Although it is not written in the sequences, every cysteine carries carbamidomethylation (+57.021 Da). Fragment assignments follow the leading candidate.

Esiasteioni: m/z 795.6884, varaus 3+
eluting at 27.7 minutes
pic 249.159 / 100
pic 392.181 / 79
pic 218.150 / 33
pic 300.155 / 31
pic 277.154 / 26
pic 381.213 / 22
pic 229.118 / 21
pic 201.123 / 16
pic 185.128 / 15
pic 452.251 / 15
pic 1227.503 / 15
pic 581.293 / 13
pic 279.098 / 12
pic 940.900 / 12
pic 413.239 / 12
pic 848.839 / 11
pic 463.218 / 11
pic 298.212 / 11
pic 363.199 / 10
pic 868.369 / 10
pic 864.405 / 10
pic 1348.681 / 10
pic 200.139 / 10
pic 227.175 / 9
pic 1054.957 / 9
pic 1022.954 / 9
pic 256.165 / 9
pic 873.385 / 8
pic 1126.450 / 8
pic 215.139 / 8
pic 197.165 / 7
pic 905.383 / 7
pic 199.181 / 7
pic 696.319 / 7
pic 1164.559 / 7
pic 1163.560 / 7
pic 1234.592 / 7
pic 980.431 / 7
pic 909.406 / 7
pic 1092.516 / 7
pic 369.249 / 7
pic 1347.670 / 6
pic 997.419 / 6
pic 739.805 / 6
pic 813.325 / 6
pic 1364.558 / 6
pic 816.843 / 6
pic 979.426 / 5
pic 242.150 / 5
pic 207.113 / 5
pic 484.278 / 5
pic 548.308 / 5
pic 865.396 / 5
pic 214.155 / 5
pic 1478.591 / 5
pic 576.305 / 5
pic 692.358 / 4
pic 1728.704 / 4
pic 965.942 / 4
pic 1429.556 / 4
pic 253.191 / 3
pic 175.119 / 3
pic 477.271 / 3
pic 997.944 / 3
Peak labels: y2 +AK = 218.150, y3 +Y = 381.213, y4 +A = 452.251, y5 +E = 581.293, y6 +D = 696.319, y8 +GD = 868.369, y9 +E = 997.419, y10 +E = 1126.450, y11 +T = 1227.503, y12 +H = 1364.558, y13 +N = 1478.591, y13 2+ = 739.805, y14 2+ +M[+15.9949] = 813.325, y15 2+ +A = 848.839, y16 2+ +L = 905.383, y17 2+ +A = 940.900, y19 2+ +DL = 1054.957, b2 +LY = 277.154, b3 +D = 392.181, b5 +LA = 576.305, y2-H2O = 200.139, y2-NH3 = 201.123, y15-CH4SO 2+ = 816.843, y16-CH4SO 2+ = 873.385, y19-CH4SO 2+ = 1022.954, a2 = 249.159, a5 = 548.308, int. LA = 185.128, int. DL = 229.118, int. ALA = 256.165, int. YD = 279.098, int. LAL = 298.212, int. DLA = 300.155, int. LALA = 369.249, int. DLAL = 413.239, int. YDLA = 463.218
Interpretation: LYDLALAM[+15.9949]NHTEEGDDEAYAK
Match probability: 99%
Modified residues: oxidation on M8
Formula: C102H153N25O39S
Calculated mass: 2384.0478 Da
Precursor error: -1.9 ppm
Bonds covered: 17 of 20
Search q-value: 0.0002
Protein match: ABC transporter, substrate-binding protein, family 5 (RIL182_03276, C7G7D7)
Protein positions: 565-585
Species: Roseburia intestinalis
Order not shown by the fragments: L1-Y2, G14-D15, A20-K21

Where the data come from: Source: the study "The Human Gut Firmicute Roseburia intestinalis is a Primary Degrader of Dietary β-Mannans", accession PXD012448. Species sampled: Roseburia intestinalis L1-82. Recorded for this sample: strain: L1-82; genome: PRJNA30005; medium: YCFA with 0.5% acetylated galactoglucomannan; time: mid-exponential phase. The protein sample was treated with trypsin for digestion. Instrument: Q Exactive; fragmentation: HCD.